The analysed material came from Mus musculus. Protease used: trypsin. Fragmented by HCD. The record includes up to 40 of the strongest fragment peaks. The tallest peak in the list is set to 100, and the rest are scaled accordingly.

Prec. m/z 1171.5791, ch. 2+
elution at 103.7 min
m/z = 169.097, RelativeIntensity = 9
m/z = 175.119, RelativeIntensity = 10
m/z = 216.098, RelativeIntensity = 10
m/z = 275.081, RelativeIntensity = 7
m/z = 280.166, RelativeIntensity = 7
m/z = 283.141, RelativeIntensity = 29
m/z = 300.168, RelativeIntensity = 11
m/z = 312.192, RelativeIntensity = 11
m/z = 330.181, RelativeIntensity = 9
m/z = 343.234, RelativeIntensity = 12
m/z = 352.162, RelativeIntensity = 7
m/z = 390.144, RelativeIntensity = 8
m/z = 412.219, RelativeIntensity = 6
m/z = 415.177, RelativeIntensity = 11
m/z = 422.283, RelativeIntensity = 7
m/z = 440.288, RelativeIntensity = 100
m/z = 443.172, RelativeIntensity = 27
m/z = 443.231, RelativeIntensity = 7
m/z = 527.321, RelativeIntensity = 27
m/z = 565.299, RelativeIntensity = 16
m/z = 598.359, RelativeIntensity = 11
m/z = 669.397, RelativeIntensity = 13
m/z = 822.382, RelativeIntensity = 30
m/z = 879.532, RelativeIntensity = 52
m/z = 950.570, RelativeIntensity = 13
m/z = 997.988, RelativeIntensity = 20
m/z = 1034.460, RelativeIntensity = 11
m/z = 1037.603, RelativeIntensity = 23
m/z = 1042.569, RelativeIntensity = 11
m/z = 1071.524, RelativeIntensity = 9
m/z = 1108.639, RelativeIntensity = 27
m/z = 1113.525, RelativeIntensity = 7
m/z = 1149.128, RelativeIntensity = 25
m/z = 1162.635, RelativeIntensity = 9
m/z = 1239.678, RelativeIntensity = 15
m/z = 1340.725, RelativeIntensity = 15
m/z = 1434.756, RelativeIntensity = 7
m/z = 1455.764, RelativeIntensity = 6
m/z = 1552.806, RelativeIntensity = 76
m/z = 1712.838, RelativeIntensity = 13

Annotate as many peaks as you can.
343.234 (y3 +PVK); 440.288 (y4 +P); 527.321 (y5 +S); 598.359 (y6 +A); 669.397 (y7 +A); 879.532 (y9 +PI); 950.570 (y10 +A); 1037.603 (y11 +S); 1108.639 (y12 +A); 1239.678 (y13 +M); 1340.725 (y14 +T); 1455.764 (y15 +D); 1552.806 (y16 +P); 1712.838 (y17 +C(cam)); 997.988 (y20++ +PAN); 1071.524 (y21++ +F); 330.181 (b3-H2O); 169.097 (int. PA); 275.081 (int. NC(cam)); 283.141 (int. PAN); 443.172 (int. PANC(cam))

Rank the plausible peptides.
1. ISFPANC(cam)PDTMASAPIAASPPVK (0.99)